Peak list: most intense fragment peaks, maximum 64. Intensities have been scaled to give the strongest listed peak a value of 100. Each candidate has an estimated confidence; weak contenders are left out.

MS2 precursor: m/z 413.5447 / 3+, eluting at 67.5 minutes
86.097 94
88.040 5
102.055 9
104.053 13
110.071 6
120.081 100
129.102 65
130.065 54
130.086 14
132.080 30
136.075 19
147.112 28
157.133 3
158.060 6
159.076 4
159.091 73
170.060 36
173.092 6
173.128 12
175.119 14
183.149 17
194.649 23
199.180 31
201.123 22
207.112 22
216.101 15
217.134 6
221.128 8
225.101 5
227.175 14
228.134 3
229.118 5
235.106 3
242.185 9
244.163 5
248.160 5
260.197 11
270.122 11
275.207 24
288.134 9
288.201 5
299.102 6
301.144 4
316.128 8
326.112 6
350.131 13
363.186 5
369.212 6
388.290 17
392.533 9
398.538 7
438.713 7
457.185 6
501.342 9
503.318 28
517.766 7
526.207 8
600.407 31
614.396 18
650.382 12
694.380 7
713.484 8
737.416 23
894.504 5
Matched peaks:
y1 147.11
y2 275.21
y3 388.29
y3²⁺ 194.65
y4 503.32
y5 650.38
y6 737.42
y6²⁺ 369.21
b2 316.13
y1-H2O 129.10
y1-NH3 130.09
y8-H2O²⁺ 517.77
a2 288.13
internal-DI-CO 201.12
internal-SF-CO 207.11
internal-DI 229.12
internal-SF 235.11
internal-IK 242.19
internal-SFD 350.13
imm(L/I) 86.10
imm(D) 88.04
imm(E) 102.06
imm(F) 120.08
imm(W) 159.09
Possible peptides: {"WEWSFDIKK": "99%"}
Elemental formula: C61H83N13O15
Calculated monoisotopic mass: 1237.6132 Da
Matched intensity: 56%
Observed mass: 1237.612 Da
Order taken from the database: W1-E2

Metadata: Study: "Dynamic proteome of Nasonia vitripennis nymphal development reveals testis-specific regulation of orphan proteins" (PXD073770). The sample originates from Nasonia vitripennis. The protease here was trypsin. Spectra from Q Exactive HF.